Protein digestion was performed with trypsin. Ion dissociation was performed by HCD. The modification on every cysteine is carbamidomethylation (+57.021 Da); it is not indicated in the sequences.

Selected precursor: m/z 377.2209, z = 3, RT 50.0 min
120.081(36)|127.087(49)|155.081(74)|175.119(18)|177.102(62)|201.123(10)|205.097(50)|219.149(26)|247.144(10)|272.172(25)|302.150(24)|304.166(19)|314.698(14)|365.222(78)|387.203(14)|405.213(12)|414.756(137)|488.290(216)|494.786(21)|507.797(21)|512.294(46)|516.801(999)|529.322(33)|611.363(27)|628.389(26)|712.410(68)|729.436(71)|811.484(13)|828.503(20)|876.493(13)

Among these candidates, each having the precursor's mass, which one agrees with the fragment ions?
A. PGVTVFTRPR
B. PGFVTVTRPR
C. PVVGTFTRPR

Chosen: B (PGFVTVTRPR).

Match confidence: 99%
Marked peaks: 516.801 y9++; 488.290 y8++; 414.756 y7++; 365.222 y6++; 155.081 b2+; 729.436 y6+; 712.410 y6-NH3+; 177.102 int GF-CO; 205.097 int GF; 127.087 a2+; 512.294 y4-NH3+; 120.081 imm(F); 529.322 y4+; 611.363 y5-NH3+; 219.149 int FV-CO; 628.389 y5+; 272.172 y2+; 302.150 b3+; 507.797 y9-H2O++; 828.503 y7+; 304.166 int GFV; 175.119 y1+; 314.698 y5++; 811.484 y7-NH3+; 405.213 int GFVT; 201.123 int VT; 247.144 int FV